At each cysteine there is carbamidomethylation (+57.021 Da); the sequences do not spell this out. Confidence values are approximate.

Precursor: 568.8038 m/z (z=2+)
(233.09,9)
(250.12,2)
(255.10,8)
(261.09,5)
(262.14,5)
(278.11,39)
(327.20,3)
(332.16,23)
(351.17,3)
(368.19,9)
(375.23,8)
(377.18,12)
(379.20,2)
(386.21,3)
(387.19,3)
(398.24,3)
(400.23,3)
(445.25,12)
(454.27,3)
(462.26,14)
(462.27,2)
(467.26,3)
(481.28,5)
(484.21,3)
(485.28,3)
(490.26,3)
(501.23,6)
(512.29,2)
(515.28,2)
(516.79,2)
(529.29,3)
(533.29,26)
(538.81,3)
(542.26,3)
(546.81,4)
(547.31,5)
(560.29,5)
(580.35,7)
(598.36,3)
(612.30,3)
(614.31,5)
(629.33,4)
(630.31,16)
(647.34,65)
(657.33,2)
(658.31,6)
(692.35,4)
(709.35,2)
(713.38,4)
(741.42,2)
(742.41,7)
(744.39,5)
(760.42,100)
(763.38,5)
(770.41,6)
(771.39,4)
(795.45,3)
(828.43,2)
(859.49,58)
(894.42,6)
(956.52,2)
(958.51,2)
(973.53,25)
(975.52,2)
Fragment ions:
* 262.14 = y2 +DK
* 375.23 = y3 +I
* 462.26 = y4 +S
* 533.29 = y5 +A
* 647.34 = y6 +N
* 760.42 = y7 +L
* 859.49 = y8 +V
* 973.53 = y9 +N
* 278.11 = b2 +YN
* 377.18 = b3 +V
* 515.28 = y5-H2O
* 629.33 = y6-H2O
* 630.31 = y6-NH3
* 742.41 = y7-H2O
* 261.09 = b2-NH3
* 658.31 = b6-NH3
* 250.12 = a2
* 560.29 = p-NH3^2+
* 327.20 = int(NVL)
* 387.19 = int(ASID)
* 398.24 = int(VLNA)
Best match: YNVLNASIDK (confidence 99%)
Formula: C50H81N13O17
Calculated monoisotopic mass: 1135.5873 Da
Precursor mass error: +5.0 ppm
Explained intensity: 68%
Bonds covered: 8 of 9
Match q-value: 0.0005
Order not fixed by the main ion series: D9-K10

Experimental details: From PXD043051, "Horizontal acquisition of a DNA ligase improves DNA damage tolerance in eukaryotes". The specimen is from Adineta vaga. Recorded for this sample: material: whole animal soluble protein extract. The digestion used trypsin. Measurements were performed with timsTOF Pro as the instrument.